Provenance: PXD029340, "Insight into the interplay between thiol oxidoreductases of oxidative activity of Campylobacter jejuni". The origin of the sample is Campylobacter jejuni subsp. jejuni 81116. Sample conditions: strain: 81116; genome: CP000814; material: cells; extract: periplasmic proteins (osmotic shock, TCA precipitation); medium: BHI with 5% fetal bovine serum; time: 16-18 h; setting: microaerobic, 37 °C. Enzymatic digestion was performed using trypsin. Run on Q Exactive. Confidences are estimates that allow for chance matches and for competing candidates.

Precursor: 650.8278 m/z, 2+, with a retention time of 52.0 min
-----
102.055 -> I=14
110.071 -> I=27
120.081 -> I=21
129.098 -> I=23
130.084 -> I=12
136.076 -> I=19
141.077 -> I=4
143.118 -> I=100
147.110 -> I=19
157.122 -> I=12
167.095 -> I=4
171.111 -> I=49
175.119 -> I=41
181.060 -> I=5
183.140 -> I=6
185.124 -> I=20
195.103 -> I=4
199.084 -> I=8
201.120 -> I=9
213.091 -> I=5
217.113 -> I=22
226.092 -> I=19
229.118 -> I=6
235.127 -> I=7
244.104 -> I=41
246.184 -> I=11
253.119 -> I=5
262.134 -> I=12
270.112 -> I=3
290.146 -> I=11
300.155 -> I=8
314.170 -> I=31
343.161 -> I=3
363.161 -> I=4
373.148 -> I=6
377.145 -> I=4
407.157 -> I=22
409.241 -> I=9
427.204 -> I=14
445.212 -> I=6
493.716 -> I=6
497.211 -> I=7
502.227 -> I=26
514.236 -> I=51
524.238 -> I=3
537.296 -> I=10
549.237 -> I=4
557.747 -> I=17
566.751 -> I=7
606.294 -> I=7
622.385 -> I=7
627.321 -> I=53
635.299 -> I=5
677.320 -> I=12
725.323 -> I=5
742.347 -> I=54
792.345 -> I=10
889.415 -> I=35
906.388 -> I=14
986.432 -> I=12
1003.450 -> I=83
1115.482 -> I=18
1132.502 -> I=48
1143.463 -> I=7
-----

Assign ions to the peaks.
y1 (175.119) | y5 (606.294) | y6 (677.320) | y7 (792.345) | y8 (906.388) | y9 (1003.450) | y9²⁺ (502.227) | y9-NH3 (986.432) | y9-NH3²⁺ (493.716) | E immonium (102.055)

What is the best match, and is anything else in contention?
* IAIPNDATNESR (confidence 99%)
Looks chimeric with: AVENFDISHDR/2 at m/z 651.81, with b2 (171.111) | y2 (290.146) | b3 (300.155) | y3 (427.204) | y4 (514.236) | y5 (627.321) | y6 (742.347) | y7 (889.415) | y9 (1132.502)